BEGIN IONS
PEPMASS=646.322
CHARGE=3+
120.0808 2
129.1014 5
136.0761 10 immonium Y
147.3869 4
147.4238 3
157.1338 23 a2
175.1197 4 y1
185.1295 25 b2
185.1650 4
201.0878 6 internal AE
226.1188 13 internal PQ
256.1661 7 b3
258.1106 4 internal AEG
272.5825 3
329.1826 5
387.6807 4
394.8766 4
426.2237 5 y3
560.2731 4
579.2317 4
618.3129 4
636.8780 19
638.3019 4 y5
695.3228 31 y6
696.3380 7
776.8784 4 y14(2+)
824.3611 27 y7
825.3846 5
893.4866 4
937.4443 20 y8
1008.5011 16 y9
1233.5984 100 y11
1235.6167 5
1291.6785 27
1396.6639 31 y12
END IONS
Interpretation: LAAEGVYPQALEGPDNHR [almost certain, 99%]
Mods: none | Explained intensity: 75% | Bond coverage: 12 of 17 | Observed mass: 1935.944 Da | Order not shown by the fragments: L1-A2, G5-V6, P8-Q9, P14-D15, N16-H17

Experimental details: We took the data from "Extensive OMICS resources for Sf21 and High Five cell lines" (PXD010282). Organisms in this study: Spodoptera frugiperda and Trichoplusia ni. Sample conditions: strain: High Five; material: cells; extract: tryptic peptides, high pH reversed-phase prefractionated; method: MaxQuant Andromeda peak list, HCD FTMS. Enzyme: trypsin. Processing: isotope clusters collapsed and converted to charge 1; other peaks left as measured.